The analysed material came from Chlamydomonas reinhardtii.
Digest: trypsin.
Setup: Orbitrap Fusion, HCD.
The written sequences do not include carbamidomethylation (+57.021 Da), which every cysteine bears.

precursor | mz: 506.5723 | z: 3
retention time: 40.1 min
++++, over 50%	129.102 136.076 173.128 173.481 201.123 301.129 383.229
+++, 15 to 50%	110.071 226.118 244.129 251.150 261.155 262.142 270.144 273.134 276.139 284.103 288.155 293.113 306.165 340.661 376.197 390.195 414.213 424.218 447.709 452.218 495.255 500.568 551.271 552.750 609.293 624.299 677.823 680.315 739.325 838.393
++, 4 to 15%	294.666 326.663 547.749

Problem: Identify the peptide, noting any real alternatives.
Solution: YHLHEVDEAYNK, 99%

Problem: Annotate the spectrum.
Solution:
110.071,Imm-H
129.102,y1-H2O
136.076,Imm-Y
244.129,y2-NH3
251.150,int HL
261.155,y2
273.134,a2
276.139,b4^2+
301.129,b2
340.661,b5^2+
390.195,b6^2+
414.213,b3
424.218,y3
447.709,b7^2+
452.218,y11^3+
495.255,y4
500.568,precursor-H2O^3+
547.749,b9^2+
551.271,b4
552.750,y9^2+
609.293,y10^2+
624.299,y5
677.823,y11^2+
680.315,b5
739.325,y6
838.393,y7